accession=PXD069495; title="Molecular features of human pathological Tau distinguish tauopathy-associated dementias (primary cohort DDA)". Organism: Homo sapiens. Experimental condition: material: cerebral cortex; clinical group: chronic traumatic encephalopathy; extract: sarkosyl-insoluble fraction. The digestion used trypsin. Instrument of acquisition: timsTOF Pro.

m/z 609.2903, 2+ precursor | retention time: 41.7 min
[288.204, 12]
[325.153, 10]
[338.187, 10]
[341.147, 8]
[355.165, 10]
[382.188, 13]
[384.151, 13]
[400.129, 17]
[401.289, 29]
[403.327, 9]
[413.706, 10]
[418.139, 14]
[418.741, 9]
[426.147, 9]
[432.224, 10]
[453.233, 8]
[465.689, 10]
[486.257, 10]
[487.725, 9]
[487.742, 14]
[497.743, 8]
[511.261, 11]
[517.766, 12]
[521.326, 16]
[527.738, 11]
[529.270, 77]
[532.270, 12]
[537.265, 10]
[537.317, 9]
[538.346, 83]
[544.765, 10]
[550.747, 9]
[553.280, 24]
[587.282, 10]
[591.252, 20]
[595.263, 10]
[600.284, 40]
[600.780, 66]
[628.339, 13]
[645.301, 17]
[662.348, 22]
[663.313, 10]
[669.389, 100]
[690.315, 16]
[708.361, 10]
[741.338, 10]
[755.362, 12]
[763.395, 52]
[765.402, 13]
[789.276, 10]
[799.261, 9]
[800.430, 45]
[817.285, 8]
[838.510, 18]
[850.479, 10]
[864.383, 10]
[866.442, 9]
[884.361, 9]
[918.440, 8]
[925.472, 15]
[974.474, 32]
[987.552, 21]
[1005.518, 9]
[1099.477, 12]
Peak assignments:
  288.20 y2 +LR
  401.29 y3 +L
  538.35 y4 +H
  669.39 y5 +M
  800.43 y6 +M
  974.47 y7 +C(pam)
  487.74 y7++
  544.77 y8++ +N
  418.14 b3 +ENC(pam)
  817.29 b6 +MMH
  465.69 b7++ +L
  521.33 y4-NH3
  400.13 b3-H2O
  799.26 b6-H2O
  600.28 precursor-H2O++
  600.78 precursor-NH3++
What it could be:
1) ENC(pam)MMHLLR [firm, 99%]
Modifications: propionamide on C3 | Chemical formula: C49H84N16O14S3 | Theoretical neutral mass: 1216.5515 Da | Share of listed intensity explained: 43% | Bonds covered: 7 of 8 | From protein: Active breakpoint cluster region-related protein (ABR, Q12979) | Taxon: Homo sapiens